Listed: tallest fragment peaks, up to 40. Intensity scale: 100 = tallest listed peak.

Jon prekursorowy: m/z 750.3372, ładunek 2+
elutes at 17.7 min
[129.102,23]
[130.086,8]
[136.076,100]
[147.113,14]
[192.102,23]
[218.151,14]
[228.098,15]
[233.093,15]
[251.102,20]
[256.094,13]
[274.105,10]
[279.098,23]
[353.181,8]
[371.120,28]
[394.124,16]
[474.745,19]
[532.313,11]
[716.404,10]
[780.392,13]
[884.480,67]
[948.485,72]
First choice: YDDGTPATM[Oxidation]SQVAK 99%
Modifications: oxidation on M9; Molecular formula: C62H98N16O25S; Monoisotopic mass: 1498.6610 Da; Precursor error: -0.8 ppm; Protein match: Cytochrome c1, heme protein, mitochondrial (Cyc1, Q9D0M3); Species: Mus musculus; Precursor neutral mass: 1498.660 Da; Peptide ends: one end was not made by the enzyme; Residues whose order the peaks leave open: Y1-D2, G4-T5, P6-A7, T8-M9, S10-V12
Marked peaks: y1 (147.113), y2 (218.151), y5 (532.313), y7 (780.392), y9 (948.485), y9++ (474.745), b2 (279.098), b3 (394.124), y1-H2O (129.102), y1-NH3 (130.086), y9-CH4SO (884.480), a2 (251.102), int(DGT-H2O) (256.094), int(DGT) (274.105), immonium Y (136.076)

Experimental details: The sample comes from Mus musculus. Kidney mitochondrial membranes (20 µg) digested with trypsin in 0.5% deoxycholate for 48 h; deoxycholate removed by ethyl acetate extraction; nano C18 reverse-phase LC, 84 min gradient; Q Exactive Plus, HCD top-10 DDA, label-free. The protease here was trypsin. Dissociation method: HCD.